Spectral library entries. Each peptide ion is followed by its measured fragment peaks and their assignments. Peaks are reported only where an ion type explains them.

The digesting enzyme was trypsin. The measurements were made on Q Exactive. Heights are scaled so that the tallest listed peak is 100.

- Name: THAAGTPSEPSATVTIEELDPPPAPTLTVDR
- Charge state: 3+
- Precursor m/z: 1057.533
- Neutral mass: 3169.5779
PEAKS
    169.097 (Intensität 4) "int PA"
    175.119 (Intensität 5) "y1"
    195.113 (Intensität 10) "y3++"
    211.119 (Intensität 4) "a2"
    229.119 (Intensität 4) "int LD"
    239.114 (Intensität 6) "b2"
    243.133 (Intensität 3) "int IE"
    310.151 (Intensität 8) "b3"
    357.177 (Intensität 4) "int PSAT"
    363.203 (Intensität 4) "int PPPA"
    401.227 (Intensität 7) "y7++"
    436.748 (Intensität 6) "y8++"
    485.273 (Intensität 7) "y9++"
    490.264 (Intensität 4) "y4"
    521.245 (Intensität 6) "b6-H2O"
    533.798 (Intensität 42) "y10++"
    539.257 (Intensität 13) "b6"
    582.324 (Intensität 37) "y11++"
    695.834 (Intensität 7) "b15-H2O++"
    704.843 (Intensität 4) "b15++"
    801.451 (Intensität 15) "y7"
    834.375 (Intensität 8) "b9-H2O"
    852.387 (Intensität 20) "b9"
    969.537 (Intensität 24) "y9"
    1066.593 (Intensität 30) "y10"
    1107.508 (Intensität 5) "b12"
    1163.642 (Intensität 100) "y11"
    1307.612 (Intensität 5) "b14"
END
Certainty: very high, 99%